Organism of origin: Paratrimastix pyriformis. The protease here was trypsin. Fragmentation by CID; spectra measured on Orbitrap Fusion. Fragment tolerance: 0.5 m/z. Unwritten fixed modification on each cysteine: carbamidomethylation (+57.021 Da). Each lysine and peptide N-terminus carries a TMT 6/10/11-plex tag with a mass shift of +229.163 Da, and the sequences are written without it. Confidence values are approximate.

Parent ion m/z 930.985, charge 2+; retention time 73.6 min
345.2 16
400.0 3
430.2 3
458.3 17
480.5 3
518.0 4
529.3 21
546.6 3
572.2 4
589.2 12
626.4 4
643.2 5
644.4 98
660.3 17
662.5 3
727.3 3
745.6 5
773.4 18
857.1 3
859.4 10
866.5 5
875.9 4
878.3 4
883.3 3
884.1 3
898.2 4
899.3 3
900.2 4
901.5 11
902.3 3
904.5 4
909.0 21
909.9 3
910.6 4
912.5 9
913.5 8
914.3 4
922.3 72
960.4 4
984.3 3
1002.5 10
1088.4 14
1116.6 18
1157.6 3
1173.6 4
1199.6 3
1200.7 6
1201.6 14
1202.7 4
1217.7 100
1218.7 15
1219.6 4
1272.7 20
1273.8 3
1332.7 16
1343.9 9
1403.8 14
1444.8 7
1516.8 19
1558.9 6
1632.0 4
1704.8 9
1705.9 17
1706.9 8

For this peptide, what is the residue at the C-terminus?
Arginine, symbol R.

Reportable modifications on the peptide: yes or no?
No modification to report.

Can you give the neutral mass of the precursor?
1859.955 Da. Working: subtract the proton mass 1.00728 from the m/z, then multiply by 2.

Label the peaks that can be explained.
589.2 -> y5+; 660.3 -> y6+; 773.4 -> y7+; 901.5 -> y8+; 1002.5 -> y9+; 1116.6 -> y10+; 1217.7 -> y11+; 1332.7 -> y12+; 1403.8 -> y13+; 1516.8 -> y14+; 345.2 -> b1+; 458.3 -> b2+; 529.3 -> b3+; 644.4 -> b4+; 859.4 -> b6+; 960.4 -> b7+; 1088.4 -> b8+; 1201.6 -> b9+; 1272.7 -> b10+; 1444.8 -> b12+; 1558.9 -> b13+; 1199.6 -> y11-H2O+; 1200.7 -> y11-NH3+; 626.4 -> b4-H2O+; 727.3 -> b5-H2O+; 430.2 -> a2+; 1173.6 -> a9+; 922.3 -> precursor-H2O++; 1202.7 -> b9+ isotope; 1218.7 -> y11+ isotope; 1273.8 -> b10+ isotope

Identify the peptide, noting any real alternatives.
DLADTNTQLAATNQR (confidence 99%)

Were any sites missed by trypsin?
None were missed.

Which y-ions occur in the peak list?
y5, y6, y7, y8, y9, y10, y11, y12, y13 and y14.